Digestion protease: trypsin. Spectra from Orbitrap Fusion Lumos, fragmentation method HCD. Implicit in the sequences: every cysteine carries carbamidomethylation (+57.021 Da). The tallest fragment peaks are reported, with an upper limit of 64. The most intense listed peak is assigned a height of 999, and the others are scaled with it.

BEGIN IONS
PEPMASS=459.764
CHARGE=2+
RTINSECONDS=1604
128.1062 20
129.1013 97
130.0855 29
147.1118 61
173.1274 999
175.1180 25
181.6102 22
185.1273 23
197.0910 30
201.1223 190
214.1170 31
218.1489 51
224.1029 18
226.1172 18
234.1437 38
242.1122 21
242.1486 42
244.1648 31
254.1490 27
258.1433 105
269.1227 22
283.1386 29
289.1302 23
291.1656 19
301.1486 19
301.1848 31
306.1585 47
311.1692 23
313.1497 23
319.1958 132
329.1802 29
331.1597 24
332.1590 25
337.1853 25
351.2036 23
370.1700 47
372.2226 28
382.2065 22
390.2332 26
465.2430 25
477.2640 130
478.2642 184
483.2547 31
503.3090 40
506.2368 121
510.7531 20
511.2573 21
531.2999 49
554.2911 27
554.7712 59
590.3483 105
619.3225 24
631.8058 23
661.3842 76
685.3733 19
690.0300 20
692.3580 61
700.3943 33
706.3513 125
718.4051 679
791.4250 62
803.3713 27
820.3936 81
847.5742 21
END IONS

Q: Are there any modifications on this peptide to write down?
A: No modifications to list.

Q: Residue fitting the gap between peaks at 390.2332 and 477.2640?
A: Here the gap is 87.0308, a match for serine (S) with its residue mass of 87.0320.

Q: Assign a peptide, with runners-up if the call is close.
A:
#1 SLGALSATAK [99%]

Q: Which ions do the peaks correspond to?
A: 173.1274 [a2+], 718.4051 [y8+], 201.1223 [b2+], 319.1958 [y3+], 477.2640 [y5+], 590.3483 [y6+], 258.1433 [b3+], 129.1013 [y1-H2O+], 661.3842 [y7+], 147.1118 [y1+], 218.1489 [y2+], 242.1486 [int LGA], 700.3943 [y8-H2O+], 301.1848 [y3-H2O+], 329.1802 [b4+], 130.0855 [y1-NH3+], 372.2226 [y4-H2O+], 390.2332 [y4+], 331.1597 [int SATA], 311.1692 [b4-H2O+], 185.1273 [int AL]